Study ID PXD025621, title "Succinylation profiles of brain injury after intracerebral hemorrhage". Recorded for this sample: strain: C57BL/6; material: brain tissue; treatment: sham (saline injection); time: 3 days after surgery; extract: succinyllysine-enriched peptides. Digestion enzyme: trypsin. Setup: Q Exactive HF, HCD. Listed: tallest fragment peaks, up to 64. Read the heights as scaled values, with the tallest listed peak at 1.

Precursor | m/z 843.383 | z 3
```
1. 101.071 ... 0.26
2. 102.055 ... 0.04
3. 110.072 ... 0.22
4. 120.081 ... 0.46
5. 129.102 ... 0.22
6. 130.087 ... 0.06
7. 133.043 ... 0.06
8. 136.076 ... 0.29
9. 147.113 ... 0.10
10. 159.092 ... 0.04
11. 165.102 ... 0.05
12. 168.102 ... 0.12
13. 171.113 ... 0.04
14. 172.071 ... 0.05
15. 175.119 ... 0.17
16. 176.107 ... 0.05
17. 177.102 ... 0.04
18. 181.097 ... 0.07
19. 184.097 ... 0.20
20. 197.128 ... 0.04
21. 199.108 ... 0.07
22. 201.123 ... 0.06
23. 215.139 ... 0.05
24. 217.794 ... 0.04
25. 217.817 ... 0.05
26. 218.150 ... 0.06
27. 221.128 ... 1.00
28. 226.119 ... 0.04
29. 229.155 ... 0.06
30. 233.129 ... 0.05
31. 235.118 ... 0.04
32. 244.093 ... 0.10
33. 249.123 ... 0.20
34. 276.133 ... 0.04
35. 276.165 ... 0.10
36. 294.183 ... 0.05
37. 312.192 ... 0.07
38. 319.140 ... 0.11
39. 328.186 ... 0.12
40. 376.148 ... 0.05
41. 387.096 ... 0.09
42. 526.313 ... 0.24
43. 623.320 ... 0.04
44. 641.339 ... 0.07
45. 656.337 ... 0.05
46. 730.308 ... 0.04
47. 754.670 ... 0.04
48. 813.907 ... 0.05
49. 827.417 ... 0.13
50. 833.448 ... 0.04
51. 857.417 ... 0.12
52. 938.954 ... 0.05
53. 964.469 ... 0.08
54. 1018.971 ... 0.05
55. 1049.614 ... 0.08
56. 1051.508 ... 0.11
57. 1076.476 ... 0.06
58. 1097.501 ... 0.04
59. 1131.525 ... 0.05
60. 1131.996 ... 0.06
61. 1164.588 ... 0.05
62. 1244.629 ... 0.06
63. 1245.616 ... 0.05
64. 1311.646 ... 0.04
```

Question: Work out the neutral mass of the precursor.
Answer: The neutral mass is 2527.127 Da, from (m/z − 1.00728) × 3.

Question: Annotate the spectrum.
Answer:
imm Q 101.071
imm H 110.072
imm F 120.081
imm C(cam) 133.043
imm Y 136.076
imm W 159.092
y1 175.119
internal IT-18 197.128
internal LS 201.123
internal IT 215.139
a2 221.128
internal QD 244.093
b2 249.123
internal FQ 276.133
y2 276.165
y4 526.313
y5-18 623.320
y5 641.339
y10^2 656.337
b11-18^2 730.308
y12^2 813.907
y6 827.417
y13^2 857.417
y14^2 938.954
y7 964.469
y15^2 1018.971
y8 1051.508
y16^2 1076.476
y17-18^2 1131.525
y17-17^2 1131.996
y9 1164.588
y10 1311.646

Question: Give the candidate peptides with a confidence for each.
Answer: TFQDC(cam)YSSK(succ)FLSHWDHITR
Conf.: almost certain, 99%
Not ruled out: none found

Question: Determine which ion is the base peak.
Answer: m/z 221.128 is labelled a2, which refers to the first 2 residues (TF), charge 1+, minus CO.

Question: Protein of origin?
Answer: Enoyl-CoA hydratase, mitochondrial (Echs1, Q8BH95), residues 107 to 125; the same sequence is also encoded elsewhere (other genes: 1).

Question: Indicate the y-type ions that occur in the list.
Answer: y1, y2, y4, y5, y6, y7, y8, y9, y10, y12, y13, y14, y15 and y16.

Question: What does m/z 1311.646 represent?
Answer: m/z: 1311.646 | Ion: y10 | Description: the last 10 residues (FLSHWDHITR), charge 1+